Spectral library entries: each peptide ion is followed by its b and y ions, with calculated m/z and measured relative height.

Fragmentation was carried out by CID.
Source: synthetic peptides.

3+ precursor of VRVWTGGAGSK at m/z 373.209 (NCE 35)
128.592 0.01 b2^2; 146.087 0.01 y3^2; 147.113 0.05 y1; 178.126 0.01 b3^2; 181.605 0.05 y4^2;
210.116 0.11 y5^2; 234.145 0.04 y2; 238.627 0.35 y6^2; 256.177 0.04 b2; 271.166 0.29 b4^2;
289.151 0.25 y7^2; 291.166 0.27 y3; 321.690 1.00 b5^2; 350.200 0.43 b6^2; 355.245 0.31 b3;
362.203 0.21 y4; 378.711 0.03 b7^2; 382.190 0.01 y8^2; 414.230 0.15 b8^2; 419.225 0.42 y5;
431.725 0.03 y9^2; 476.246 0.93 y6; 486.257 1.00 b10^2; 509.775 0.05 y10^2; 541.325 0.17 b4;
577.294 0.14 y7; 642.372 0.18 b5; 699.394 0.03 b6; 756.415 0.02 b7

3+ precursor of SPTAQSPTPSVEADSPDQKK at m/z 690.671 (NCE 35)
202.137 0.01 y3^2; 275.208 0.01 y2; 286.140 0.03 b3; 308.177 0.01 y5^2; 351.693 0.12 y6^2;
357.177 0.07 b4; 403.266 0.05 y3; 409.206 0.01 y7^2; 444.725 0.02 y8^2; 485.235 0.11 b5;
509.246 0.02 y9^2; 518.293 0.04 y4; 558.780 0.02 y10^2; 572.267 0.10 b6; 602.296 0.01 y11^2;
615.346 0.06 y5; 650.823 0.09 y12^2; 701.346 0.03 y13^2; 702.378 0.11 y6; 749.873 0.73 y14^2;
770.368 0.06 b8; 793.389 1.00 y15^2; 817.405 0.08 y7; 857.418 0.29 y16^2; 867.421 0.01 b9;
888.442 0.08 y8; 892.937 0.45 y17^2; 943.461 0.34 y18^2; 954.453 0.02 b10; 991.987 0.01 y19^2;
1017.485 0.06 y9; 1053.521 0.02 b11; 1116.553 0.01 y10; 1182.564 0.01 b12; 1203.585 0.01 y11;
1253.601 0.01 b13; 1300.638 0.02 y12; 1368.628 0.03 b14; 1401.686 0.01 y13; 1455.660 0.01 b15;
1498.738 0.01 y14; 1585.770 0.01 y15; 1667.740 0.01 b17

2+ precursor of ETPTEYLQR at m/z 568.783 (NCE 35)
175.119 0.02 y1; 231.098 0.02 b2; 290.166 0.01 y4^2; 303.178 0.11 y2; 328.150 0.03 b3;
354.687 0.01 y5^2; 405.211 0.01 y6^2; 416.262 0.16 y3; 429.198 0.01 b4; 453.738 1.00 y7^2;
504.261 0.01 y8^2; 558.241 0.01 b5; 579.325 0.28 y4; 708.367 0.06 y5; 721.304 0.01 b6;
809.415 0.01 y6; 834.388 0.01 b7; 906.468 0.10 y7; 962.447 0.01 b8; 1007.516 0.01 y8

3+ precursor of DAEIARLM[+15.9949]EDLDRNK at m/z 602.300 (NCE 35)
187.071 0.10 b2; 209.132 0.05 y3^2; 261.156 0.01 y2; 266.646 0.01 y4^2; 316.114 0.21 b3;
323.188 0.13 y5^2; 380.701 0.05 y6^2; 385.214 0.02 b7^2; 417.257 0.12 y3; 429.198 0.04 b4;
445.222 0.03 y7^2; 458.731 0.02 b8^2; 500.235 0.04 b5; 532.284 0.08 y4; 575.282 0.21 y9^2;
637.308 0.01 b11^2; 645.368 0.12 y5; 653.333 0.13 y10^2; 688.851 0.53 y11^2; 694.822 0.06 b12^2;
745.393 1.00 y12^2; 760.395 0.09 y6; 769.420 0.09 b7; 772.872 0.05 b13^2; 809.914 0.82 y13^2;
829.894 0.09 b14^2; 845.433 0.04 y14^2; 889.437 0.05 y7; 916.456 0.02 b8; 1036.473 0.01 y8;
1045.498 0.02 b9; 1149.557 0.01 y9; 1160.525 0.04 b10; 1273.609 0.01 b11; 1388.636 0.02 b12

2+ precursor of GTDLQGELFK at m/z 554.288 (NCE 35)
147.113 0.01 y1; 159.076 0.01 b2; 274.103 0.14 b3; 294.181 0.15 y2; 297.168 0.01 y5^2;
361.198 0.01 y6^2; 387.187 0.26 b4; 407.265 0.17 y3; 417.740 0.03 y7^2; 475.253 0.16 y8^2;
515.246 0.37 b5; 525.777 0.02 y9^2; 572.267 0.04 b6; 593.329 1.00 y5; 701.310 0.08 b7;
721.388 0.79 y6; 814.394 0.13 b8; 834.472 0.20 y7; 949.499 0.34 y8; 961.463 0.22 b9

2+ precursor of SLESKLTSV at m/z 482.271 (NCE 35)
201.123 0.37 b2; 205.118 0.10 y2; 274.176 0.01 y5^2; 306.166 0.04 y3; 330.166 0.10 b3;
380.216 0.01 b7^2; 382.213 0.05 y7^2; 417.198 0.04 b4; 419.250 0.04 y4; 423.732 0.03 b8^2;
438.755 0.03 y8^2; 545.293 0.05 b5; 547.345 0.05 y5; 634.377 0.33 y6; 658.377 0.05 b6;
759.425 0.17 b7; 763.420 1.00 y7; 846.457 0.07 b8; 876.504 0.01 y8

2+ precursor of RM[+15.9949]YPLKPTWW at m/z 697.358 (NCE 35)
205.097 0.01 y1; 304.144 0.02 b2; 339.176 0.01 b5^2; 359.190 0.01 y5^2; 391.176 0.27 y2;
403.223 0.09 b6^2; 451.749 0.03 b7^2; 464.258 0.02 y7^2; 467.207 0.28 b3; 492.224 0.03 y3;
502.273 0.06 b8^2; 564.260 0.05 b4; 589.277 0.90 y4; 595.313 0.44 b9^2; 619.307 0.01 y9^2;
677.344 0.36 b5; 717.372 0.09 y5; 805.439 1.00 b6; 830.456 0.01 y6; 902.492 0.02 b7;
927.509 0.08 y7; 1003.539 0.07 b8; 1090.572 0.01 y8; 1189.619 0.02 b9; 1237.607 0.01 y9

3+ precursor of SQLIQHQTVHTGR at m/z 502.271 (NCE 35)
167.098 0.01 y3^2; 175.119 0.01 y1; 216.098 0.16 b2; 232.140 0.01 y2; 235.627 0.02 y4^2;
285.161 0.01 y5^2; 329.182 0.10 b3; 333.188 0.03 y3; 335.685 0.01 y6^2; 354.195 0.01 b6^2;
399.714 0.02 y7^2; 418.225 0.01 b7^2; 442.266 0.04 b4; 468.244 0.18 y8^2; 470.247 0.12 y4;
518.283 0.01 b9^2; 532.273 0.09 y9^2; 569.315 0.03 y5; 570.325 0.01 b5; 586.812 0.04 b10^2;
588.815 0.41 y10^2; 645.357 1.00 y11^2; 665.847 0.01 b12^2; 670.363 0.05 y6; 707.383 0.01 b6;
709.387 0.01 y12^2; 798.422 0.02 y7; 835.442 0.01 b7; 935.481 0.01 y8; 936.490 0.01 b8;
1035.558 0.01 b9; 1063.539 0.01 y9; 1172.617 0.01 b10

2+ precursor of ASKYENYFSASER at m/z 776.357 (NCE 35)
287.171 0.06 b3; 304.162 0.02 y2; 347.164 0.01 b6^2; 391.194 0.11 y3; 428.695 0.01 b7^2;
430.201 0.01 y7^2; 450.235 0.21 b4; 462.231 0.14 y4; 487.222 0.01 y8^2; 502.230 0.02 b8^2;
549.263 0.45 y5; 579.277 0.16 b5; 581.264 0.01 b10^2; 624.780 0.01 b11^2; 633.275 0.01 y10^2;
689.302 0.07 b12^2; 693.320 0.10 b6; 696.331 0.69 y6; 697.323 1.00 y11^2; 740.839 0.25 y12^2;
856.384 0.11 b7; 859.394 0.42 y7; 973.437 0.68 y8; 1003.452 0.12 b8; 1090.484 0.05 b9;
1102.480 0.77 y9; 1161.521 0.06 b10; 1248.553 0.04 b11; 1265.543 0.87 y10; 1377.596 0.06 b12;
1393.638 0.02 y11; 1480.670 0.01 y12

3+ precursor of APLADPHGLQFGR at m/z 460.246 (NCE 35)
169.097 0.06 b2; 175.119 0.01 y1; 190.108 0.01 y3^2; 232.140 0.01 y2; 254.137 0.01 y4^2;
282.181 0.07 b3; 310.679 0.01 y5^2; 339.190 0.01 y6^2; 351.682 0.07 b7^2; 353.218 0.04 b4;
379.209 0.04 y3; 380.193 0.02 b8^2; 407.720 0.12 y7^2; 436.735 0.44 b9^2; 468.245 1.00 b5;
500.764 0.01 b10^2; 507.267 0.04 y4; 513.759 0.05 y9^2; 549.278 0.25 y10^2; 565.298 0.01 b6;
574.298 0.01 b11^2; 602.809 0.01 b12^2; 620.352 0.02 y5; 654.346 0.07 y12^2; 677.373 0.21 y6;
702.357 0.01 b7; 814.432 0.01 y7; 911.485 0.01 y8; 1026.512 0.01 y9; 1097.549 0.01 y10

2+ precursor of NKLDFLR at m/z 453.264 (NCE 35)
175.119 0.03 y1; 236.132 0.01 b4^2; 243.145 0.17 b2; 275.653 0.01 y4^2; 288.203 0.02 y2;
332.195 0.01 y5^2; 356.229 0.18 b3; 396.242 0.15 y6^2; 435.271 0.34 y3; 471.256 0.10 b4;
550.298 0.55 y4; 618.325 0.01 b5; 663.382 1.00 y5; 731.409 0.03 b6; 791.477 0.01 y6